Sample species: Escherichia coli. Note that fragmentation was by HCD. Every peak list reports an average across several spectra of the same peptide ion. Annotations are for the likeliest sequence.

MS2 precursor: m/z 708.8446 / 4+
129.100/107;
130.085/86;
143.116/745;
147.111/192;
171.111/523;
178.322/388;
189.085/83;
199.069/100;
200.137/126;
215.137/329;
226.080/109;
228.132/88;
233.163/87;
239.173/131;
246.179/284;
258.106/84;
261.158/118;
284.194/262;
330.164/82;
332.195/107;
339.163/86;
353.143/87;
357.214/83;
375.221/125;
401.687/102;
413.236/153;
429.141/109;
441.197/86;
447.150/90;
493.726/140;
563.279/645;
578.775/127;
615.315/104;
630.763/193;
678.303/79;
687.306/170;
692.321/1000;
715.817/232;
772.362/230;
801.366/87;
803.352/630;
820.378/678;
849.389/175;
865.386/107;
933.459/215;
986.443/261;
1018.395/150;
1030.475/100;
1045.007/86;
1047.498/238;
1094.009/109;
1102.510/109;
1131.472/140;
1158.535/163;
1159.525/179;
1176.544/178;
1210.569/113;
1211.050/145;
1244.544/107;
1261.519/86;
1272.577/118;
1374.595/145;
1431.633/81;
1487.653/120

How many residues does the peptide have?
25 residues in total.

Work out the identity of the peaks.
129.100,y1-H2O
130.085,y1-NH3
143.116,a2
147.111,y1
171.111,b2
200.137,internal NL-CO
228.132,internal NL
246.179,y2
258.106,internal QE
284.194,b3
330.164,internal IES
357.214,y3-H2O
375.221,y3
401.687,y7-H2O^2+
413.236,b4
447.150,internal EGME
563.279,y5
692.321,y6
715.817,b13^2+
772.362,b14^2+
803.352,y7-NH3
820.378,y7
933.459,y8
1030.475,y9-NH3
1045.007,y18^2+
1047.498,y9
1094.009,y19-NH3^2+
1102.510,y19^2+
1158.535,y10-H2O
1159.525,y10-NH3
1176.544,y10

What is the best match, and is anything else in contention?
AVIESEN(+0.98)SAERDQLLENLQEGMEVK (prob. 99%)

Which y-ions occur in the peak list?
y1, y2, y3, y5, y6, y7, y8, y9, y10, y18 and y19.

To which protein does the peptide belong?
Small ribosomal subunit protein bS1 (rpsA, P0AG67), residues 172 to 196.